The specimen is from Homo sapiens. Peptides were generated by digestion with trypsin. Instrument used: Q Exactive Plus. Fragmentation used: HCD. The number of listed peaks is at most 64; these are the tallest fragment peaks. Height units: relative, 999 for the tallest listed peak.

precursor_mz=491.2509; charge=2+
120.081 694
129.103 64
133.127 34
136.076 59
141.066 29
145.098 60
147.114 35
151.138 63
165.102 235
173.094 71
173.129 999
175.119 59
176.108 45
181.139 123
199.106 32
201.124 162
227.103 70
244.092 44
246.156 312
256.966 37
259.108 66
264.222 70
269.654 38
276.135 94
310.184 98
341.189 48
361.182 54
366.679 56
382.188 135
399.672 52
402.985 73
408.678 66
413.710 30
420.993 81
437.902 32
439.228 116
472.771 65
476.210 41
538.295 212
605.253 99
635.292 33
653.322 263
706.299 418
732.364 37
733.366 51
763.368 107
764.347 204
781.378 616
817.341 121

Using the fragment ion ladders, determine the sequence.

The precursor ion (m/z 491.2509, charge 2+) has a neutral mass of 980.487 Da.

y-ion series, C-terminus onward, starting at 19.018 (water plus a proton):
y1 181.139: +162.121 = R(+6.02)
y2 310.184: +129.045 = E
y3 439.228: +129.044 = E
y4 538.295: +99.067 = V
y5 653.322: +115.027 = D
y6 781.378: +128.056 = Q
From the last y ion up to MH+: 200.12 = maybe L/I + S, or T + V; order not shown

Together the steps give {200.12}QDVEER(+6), with each open stretch written as its mass.

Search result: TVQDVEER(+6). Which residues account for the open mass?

The gap of 200.12 is TV, calculated 200.116.
The whole peptide comes to 980.487 Da, against 980.487 measured.

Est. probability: 99%
Interpreted peaks: 173.129 -> a2 | 181.139 -> y1 | 201.124 -> b2 | 244.092 -> int QD | 269.654 -> y4(2+) | 310.184 -> y2 | 382.188 -> y6-18(2+) | 439.228 -> y3 | 538.295 -> y4 | 653.322 -> y5 | 763.368 -> y6-18 | 764.347 -> y6-17 | 781.378 -> y6